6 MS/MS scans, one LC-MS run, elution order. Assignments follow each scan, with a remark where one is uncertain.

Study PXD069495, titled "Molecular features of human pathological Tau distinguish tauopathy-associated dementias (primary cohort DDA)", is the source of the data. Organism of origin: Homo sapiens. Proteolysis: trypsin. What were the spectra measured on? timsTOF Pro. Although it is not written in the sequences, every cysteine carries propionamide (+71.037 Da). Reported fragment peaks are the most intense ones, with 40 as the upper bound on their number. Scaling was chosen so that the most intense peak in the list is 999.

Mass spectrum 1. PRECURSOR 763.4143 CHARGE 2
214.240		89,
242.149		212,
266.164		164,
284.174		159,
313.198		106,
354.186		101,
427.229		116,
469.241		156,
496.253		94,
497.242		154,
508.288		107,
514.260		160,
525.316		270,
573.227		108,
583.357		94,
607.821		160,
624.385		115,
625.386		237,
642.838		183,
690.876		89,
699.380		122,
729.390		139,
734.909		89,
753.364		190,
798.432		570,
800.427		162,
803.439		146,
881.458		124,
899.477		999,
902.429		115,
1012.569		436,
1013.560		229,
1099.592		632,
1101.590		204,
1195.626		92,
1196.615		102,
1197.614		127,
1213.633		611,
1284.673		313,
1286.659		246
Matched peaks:
284.174 y2 +HK
525.316 y4 +QL
624.385 y5 +V
798.432 y6 +C
899.477 y7 +T
1012.569 y8 +L
1099.592 y9 +S
1213.633 y10 +N
1284.673 y11 +A
642.838 y11^2+
699.380 y12^2+ +I
734.909 y13^2+ +A
242.149 b3 +GAI
427.229 b5 +AN
514.260 b6 +S
902.429 b9 +LTC
266.164 y2-18
508.288 y4-17
881.458 y7-18
1195.626 y10-18
1196.615 y10-17
690.876 y12-17^2+
496.253 b6-18
497.242 b6-17
1197.614 y10-17 M+1
Proposed sequence: GAIANSLTCVQLHK
Estimated confidence: 99%

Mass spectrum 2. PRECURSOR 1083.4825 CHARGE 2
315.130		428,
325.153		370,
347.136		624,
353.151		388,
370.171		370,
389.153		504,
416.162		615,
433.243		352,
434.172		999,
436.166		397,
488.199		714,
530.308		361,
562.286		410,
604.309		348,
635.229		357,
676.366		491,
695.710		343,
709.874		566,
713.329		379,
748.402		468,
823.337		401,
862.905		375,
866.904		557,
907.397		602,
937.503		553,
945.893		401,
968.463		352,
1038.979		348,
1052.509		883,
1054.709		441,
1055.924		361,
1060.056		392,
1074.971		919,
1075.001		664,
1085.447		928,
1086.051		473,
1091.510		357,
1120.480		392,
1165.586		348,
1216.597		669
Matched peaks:
433.243 y4
562.286 y5 +E
937.503 y8 +VYL
866.904 y14^2+
347.136 b3 +M[Oxidation]QA
434.172 b4 +S
823.337 b7 +PEY
370.171 b4-64
416.162 b4-18
1074.971 p-17^2+
Proposed sequence: M[Oxidation]QASPEYQDYVYLEGTQK
Estimated confidence: 90%

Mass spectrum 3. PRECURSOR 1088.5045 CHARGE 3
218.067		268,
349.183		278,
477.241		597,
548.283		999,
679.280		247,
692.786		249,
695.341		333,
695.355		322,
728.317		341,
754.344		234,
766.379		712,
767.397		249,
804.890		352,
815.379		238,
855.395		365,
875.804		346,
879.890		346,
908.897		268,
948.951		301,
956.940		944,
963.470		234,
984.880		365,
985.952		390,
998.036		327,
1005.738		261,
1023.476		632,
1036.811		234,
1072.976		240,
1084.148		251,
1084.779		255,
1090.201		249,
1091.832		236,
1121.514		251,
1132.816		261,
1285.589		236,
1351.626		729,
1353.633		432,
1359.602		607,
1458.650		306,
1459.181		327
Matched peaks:
349.183 y3 +SSR
477.241 y4 +Q
548.283 y5 +A
695.341 y6 +F
766.379 y7 +A
1023.476 y9 +QE
1351.626 y13
804.890 y16^2+ +TGV
679.280 b7
728.317 b14^2+
956.940 b19^2+
Proposed sequence: SASACSTPTHTPQDSLTGVGGDVQEAFAQSSR
Estimated confidence: 90%

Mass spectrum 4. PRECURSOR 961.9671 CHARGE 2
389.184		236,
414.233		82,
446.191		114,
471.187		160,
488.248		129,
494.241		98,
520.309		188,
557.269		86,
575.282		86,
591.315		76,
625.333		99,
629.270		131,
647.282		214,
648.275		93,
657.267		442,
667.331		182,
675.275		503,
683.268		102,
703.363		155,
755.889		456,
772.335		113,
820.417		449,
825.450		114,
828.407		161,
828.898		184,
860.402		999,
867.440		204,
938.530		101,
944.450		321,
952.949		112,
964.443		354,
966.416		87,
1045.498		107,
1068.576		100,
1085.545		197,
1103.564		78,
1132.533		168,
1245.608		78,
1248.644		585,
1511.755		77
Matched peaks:
667.331 y5
867.440 y7 +TV
1248.644 y11
675.275 b7
772.335 b8 +P
471.187 b6-18
657.267 b7-18
647.282 a7
952.949 p-18^2+
Proposed sequence: ETGSGGWPNGLTVDYLEK
Estimated confidence: 60%

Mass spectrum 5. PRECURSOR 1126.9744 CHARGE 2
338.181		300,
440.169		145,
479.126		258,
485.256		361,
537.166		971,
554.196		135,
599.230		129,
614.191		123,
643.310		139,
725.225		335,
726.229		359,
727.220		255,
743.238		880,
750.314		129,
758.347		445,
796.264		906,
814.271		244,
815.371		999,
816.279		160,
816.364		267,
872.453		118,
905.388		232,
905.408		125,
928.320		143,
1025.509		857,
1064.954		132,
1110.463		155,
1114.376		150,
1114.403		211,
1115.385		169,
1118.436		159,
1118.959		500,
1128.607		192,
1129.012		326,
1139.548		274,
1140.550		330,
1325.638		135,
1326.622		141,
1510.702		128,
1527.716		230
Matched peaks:
338.181 y2 +YR
485.256 y3 +F
643.310 y5 +SA
758.347 y6 +D
815.371 y7 +G
1025.509 y9 +PL
1139.548 y10 +N
1325.638 y11 +W
1510.702 y13 +AN
479.126 b3 +[Acetyl]-M[Oxidation]DC
743.238 b5 +YT
814.271 b6 +A
928.320 b7 +N
1114.403 b8 +W
725.225 b5-18
796.264 b6-18
554.196 int DCYT
1140.550 y10 M+1
Proposed sequence: [Acetyl]-M[Oxidation]DCYTANWNPLGDSAFYR
Estimated confidence: 99%

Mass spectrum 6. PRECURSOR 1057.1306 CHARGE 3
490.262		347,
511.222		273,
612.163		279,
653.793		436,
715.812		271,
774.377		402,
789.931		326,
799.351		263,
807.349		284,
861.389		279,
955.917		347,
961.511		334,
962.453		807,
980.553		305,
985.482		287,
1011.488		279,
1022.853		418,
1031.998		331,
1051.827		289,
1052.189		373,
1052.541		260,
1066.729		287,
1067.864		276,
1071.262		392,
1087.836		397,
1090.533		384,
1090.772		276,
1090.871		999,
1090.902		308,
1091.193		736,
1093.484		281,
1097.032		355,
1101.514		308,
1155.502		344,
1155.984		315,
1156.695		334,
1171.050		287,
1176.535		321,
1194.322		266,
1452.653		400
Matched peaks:
774.377 y6
861.389 y7 +S
962.453 y8 +T
1176.535 y10 +DV
1452.653 y12 +FE
799.351 y13-18^2+
1155.502 y18-18^2+
1155.984 y18-17^2+
511.222 int DTFF
Proposed sequence: HVLFEDTFFDECYFEDVTSTDTYFK
Estimated confidence: 60%